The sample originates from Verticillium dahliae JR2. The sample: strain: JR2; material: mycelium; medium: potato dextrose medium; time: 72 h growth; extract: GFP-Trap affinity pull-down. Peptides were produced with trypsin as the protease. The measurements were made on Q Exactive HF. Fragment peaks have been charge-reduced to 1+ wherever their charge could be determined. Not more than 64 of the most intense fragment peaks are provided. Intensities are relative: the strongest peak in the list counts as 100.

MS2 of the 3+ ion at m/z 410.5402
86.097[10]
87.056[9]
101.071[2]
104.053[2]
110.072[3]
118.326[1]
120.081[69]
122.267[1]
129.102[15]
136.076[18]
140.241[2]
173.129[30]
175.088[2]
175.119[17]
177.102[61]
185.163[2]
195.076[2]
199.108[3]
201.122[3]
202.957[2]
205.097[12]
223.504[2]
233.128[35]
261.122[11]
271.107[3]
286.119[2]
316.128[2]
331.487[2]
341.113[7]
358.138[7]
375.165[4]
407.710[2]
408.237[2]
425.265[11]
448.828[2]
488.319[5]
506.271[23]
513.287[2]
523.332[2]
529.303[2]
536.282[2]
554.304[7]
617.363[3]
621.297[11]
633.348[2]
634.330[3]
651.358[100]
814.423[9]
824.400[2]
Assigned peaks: y1 at 175.119, y3 at 425.265, y4 at 554.304, y5 at 651.358, y6 at 814.423, y6^2+ at 407.710, b2 at 205.097, y3-NH3 at 408.237, y5-H2O at 633.348, y5-NH3 at 634.330, a2 at 177.102, int(PY-CO) at 233.128, int(PY) at 261.122, int(NPY) at 375.165, immonium L/I at 86.097, immonium N at 87.056, immonium H at 110.072, immonium F at 120.081, immonium Y at 136.076
Candidates: {"GFNPYPEHLR": 0.99}
Modifications: none | Precursor mass error: -0.1 ppm | Explained intensity: 73% | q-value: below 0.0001 | Protein match: GST C-terminal domain-containing protein (BJF96_g2439, A0A2J8DIH4) | Position in protein: 175-184 | Taxon: Verticillium dahliae | Observed mass: 1228.599 Da | Order not fixed by the main ion series: G1-F2, N3-P4, H8-L9